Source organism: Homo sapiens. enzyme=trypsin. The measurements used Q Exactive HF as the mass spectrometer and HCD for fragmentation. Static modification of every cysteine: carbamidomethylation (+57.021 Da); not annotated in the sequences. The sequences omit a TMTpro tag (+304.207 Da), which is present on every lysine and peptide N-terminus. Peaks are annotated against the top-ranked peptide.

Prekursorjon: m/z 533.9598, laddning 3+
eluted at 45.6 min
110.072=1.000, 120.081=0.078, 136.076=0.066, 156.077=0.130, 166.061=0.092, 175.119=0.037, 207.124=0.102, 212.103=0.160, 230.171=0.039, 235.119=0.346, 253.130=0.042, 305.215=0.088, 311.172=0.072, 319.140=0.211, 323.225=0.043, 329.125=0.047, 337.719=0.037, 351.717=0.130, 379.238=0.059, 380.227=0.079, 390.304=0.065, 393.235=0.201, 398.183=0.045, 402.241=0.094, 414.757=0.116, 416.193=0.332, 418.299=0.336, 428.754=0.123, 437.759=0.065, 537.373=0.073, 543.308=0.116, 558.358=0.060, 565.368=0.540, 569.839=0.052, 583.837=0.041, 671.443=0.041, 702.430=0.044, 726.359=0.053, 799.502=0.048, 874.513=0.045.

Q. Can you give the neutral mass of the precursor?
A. 1598.858 Da, obtained as 3 × (m/z − 1.00728).

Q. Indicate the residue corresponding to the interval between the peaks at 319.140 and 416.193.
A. Peak-to-peak difference 97.053; matches proline (P), residue mass 97.053.

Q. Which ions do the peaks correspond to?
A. 319.140: y2; 416.193: y3; 726.359: y6; 418.299: b1; 565.368: b2; 702.430: b3; 351.717: b3++; 402.241: b4++; 874.513: b5; 437.759: b5++; 543.308: b7++; 398.183: y3-H2O; 393.235: b4-H2O++; 428.754: b5-H2O++; 583.837: b8-H2O++; 390.304: a1; 537.373: a2; 207.124: internal-PH-CO; 212.103: internal-PN; 235.119: internal-PH; 311.172: internal-PNV; 110.072: Imm-H; 120.081: Imm-F; 136.076: Imm-Y; 305.215: intact tag

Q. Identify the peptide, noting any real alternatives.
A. {"LFHTAPNVPHY": 0.99}